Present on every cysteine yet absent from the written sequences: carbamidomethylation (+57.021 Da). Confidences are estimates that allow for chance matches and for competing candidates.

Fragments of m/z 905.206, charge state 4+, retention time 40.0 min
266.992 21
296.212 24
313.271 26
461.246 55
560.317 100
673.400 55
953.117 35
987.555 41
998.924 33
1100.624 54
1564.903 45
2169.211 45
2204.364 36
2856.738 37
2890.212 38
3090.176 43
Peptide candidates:
- NM[Oxidation]PQNSHAIGNIIGGFM[Oxidation]QANYNILSNLIVGAGTR (confidence 0.60)
Neutral mass: 3616.795 Da
Fragment ions:
m/z 560.317: y6
m/z 461.246: y5
m/z 673.400: y7
m/z 1100.624: y11
m/z 987.555: y10

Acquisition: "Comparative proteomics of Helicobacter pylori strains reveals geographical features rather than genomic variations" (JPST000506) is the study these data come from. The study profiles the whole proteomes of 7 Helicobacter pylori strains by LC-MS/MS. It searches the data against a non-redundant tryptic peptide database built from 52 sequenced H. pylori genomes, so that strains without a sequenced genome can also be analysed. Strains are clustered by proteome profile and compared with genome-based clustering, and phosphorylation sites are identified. Sample conditions: organism: Helicobacter pylori. The digest was prepared with trypsin.